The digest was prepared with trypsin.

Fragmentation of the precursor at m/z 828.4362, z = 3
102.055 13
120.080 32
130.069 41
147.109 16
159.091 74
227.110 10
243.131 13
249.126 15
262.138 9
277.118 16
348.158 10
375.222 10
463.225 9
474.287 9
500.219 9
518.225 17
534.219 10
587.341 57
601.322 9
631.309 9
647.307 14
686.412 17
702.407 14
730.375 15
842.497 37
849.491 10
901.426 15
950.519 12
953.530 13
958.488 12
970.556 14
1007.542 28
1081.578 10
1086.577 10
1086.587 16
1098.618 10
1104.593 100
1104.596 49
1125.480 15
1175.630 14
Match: SSGVN[Deamidated]GIEGVIEEIQQGVVPETIK
Confidence: medium
Precursor neutral mass: 2482.287 Da
Explained peaks:
102.055 13 imm(E)
120.080 32 ?
130.069 41 ?
147.109 16 ?
159.091 74 ?
227.110 10 ?
243.131 13 ?
249.126 15 ?
262.138 9 ?
277.118 16 ?
348.158 10 ?
375.222 10 ?
463.225 9 ?
474.287 9 ?
500.219 9 ?
518.225 17 ?
534.219 10 ?
587.341 57 y(5)
601.322 9 ?
631.309 9 ?
647.307 14 ?
686.412 17 y(6)
702.407 14 ?
730.375 15 ?
842.497 37 y(8)
849.491 10 ?
901.426 15 b(10)
950.519 12 ?
953.530 13 y(9)-NH3
958.488 12 ?
970.556 14 y(9)
1007.542 28 ?
1081.578 10 y(10)-NH3
1086.577 10 ?
1086.587 16 ?
1098.618 10 y(10)
1104.593 100 ?
1104.596 49 ?
1125.480 15 ?
1175.630 14 ?